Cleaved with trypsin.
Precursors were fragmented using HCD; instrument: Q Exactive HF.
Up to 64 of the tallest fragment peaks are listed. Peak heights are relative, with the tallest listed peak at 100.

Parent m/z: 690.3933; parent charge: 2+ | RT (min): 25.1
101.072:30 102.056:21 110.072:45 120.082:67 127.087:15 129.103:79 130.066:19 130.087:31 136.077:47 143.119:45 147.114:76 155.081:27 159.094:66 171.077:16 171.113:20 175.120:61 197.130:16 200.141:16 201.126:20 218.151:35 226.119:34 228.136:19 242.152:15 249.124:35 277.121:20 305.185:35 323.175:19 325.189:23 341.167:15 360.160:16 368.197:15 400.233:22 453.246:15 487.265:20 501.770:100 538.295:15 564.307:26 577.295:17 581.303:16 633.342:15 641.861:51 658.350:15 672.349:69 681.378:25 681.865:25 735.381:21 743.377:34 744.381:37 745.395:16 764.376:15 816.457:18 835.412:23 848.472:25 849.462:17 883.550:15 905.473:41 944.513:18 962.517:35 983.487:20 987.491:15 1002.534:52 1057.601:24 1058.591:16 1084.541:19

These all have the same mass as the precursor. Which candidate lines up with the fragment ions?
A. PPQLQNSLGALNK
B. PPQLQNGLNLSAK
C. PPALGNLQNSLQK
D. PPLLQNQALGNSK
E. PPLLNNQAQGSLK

B (PPQLQNGLNLSAK). Counting the matched b and y ions gives 7 for A, 12 for B, 4 for C, 2 for D and 3 for E.

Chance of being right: 99%
Explained peaks: 147.11 y1, 218.15 y2, 305.19 y3, 816.46 y8, 944.51 y9, 1057.60 y10, 641.86 y12++, 323.18 b3, 564.31 b5, 735.38 b7, 848.47 b8, 962.52 b9, 129.10 y1-H2O, 130.09 y1-NH3, 200.14 y2-H2O, 201.13 y2-NH3, 633.34 y12-NH3++, 681.38 precursor-H2O++, 681.87 precursor-NH3++, 581.30 internal PQLQN, 101.07 Q immonium